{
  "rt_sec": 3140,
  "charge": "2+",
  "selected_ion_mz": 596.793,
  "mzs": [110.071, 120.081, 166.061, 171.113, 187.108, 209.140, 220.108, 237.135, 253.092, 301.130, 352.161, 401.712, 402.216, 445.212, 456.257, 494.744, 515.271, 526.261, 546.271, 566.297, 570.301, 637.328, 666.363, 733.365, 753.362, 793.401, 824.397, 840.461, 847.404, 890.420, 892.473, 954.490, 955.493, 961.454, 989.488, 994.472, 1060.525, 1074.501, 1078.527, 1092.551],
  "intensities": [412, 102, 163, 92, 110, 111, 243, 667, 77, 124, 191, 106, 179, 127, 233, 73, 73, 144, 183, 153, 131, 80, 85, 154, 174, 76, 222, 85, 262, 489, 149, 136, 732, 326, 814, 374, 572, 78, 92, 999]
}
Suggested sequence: TPFNYNPSPR (99%)
Elemental formula: C54H77N15O16 | Share of listed intensity explained: 17% | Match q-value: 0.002 | Organism: Homo sapiens | Order not shown by the fragments: P7-R10
Ion assignments:
mz,ion
456.257,y4+
570.301,y5+ +N
733.365,y6+ +Y
847.404,y7+ +N
994.472,y8+ +F
546.271,y9++ +P
1074.501,y9-NH3+
171.113,a2+
120.081,Imm-F

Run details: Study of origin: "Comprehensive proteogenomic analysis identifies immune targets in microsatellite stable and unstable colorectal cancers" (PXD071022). Source species: Homo sapiens. Conditions of this sample: material: primary tumor tissue (colon); clinical group: colorectal adenocarcinoma; extract: HLA class I peptides (W6/32 immunoprecipitation). No digest: the peptides were measured without adding a protease. Run on Orbitrap Ascend.